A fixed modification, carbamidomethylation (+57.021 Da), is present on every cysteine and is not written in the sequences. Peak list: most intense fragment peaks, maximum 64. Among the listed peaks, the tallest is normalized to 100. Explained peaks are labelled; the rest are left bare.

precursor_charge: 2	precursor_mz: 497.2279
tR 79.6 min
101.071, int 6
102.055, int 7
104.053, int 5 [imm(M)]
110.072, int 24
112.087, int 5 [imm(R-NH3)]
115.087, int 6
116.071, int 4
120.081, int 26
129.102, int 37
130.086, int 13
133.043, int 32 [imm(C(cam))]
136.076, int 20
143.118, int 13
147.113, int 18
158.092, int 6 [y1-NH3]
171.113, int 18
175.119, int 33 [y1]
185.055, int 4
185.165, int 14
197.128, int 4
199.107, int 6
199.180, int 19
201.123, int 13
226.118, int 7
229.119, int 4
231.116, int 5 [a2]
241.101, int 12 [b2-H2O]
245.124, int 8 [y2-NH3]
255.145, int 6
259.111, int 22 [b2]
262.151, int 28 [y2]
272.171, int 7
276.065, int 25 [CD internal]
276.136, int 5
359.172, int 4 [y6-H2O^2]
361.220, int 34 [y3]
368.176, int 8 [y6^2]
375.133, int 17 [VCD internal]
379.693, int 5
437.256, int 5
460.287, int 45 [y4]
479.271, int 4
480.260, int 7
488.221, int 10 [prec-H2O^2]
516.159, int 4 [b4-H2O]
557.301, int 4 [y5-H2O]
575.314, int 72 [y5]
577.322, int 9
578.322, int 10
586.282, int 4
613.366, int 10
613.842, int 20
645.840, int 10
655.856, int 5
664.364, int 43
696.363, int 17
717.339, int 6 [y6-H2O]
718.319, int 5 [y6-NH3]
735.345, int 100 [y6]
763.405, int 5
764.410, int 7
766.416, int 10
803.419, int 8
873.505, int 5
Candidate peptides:
* [Formyl]-MVCDVVSR [0.65]
Observed mass: 992.441 Da

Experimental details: Species sampled: Mus musculus. Sample details: genotype: wild type; material: forebrain; extract: integral membrane fraction (carbonate-extracted); time: adult. Proteolytic enzyme: trypsin.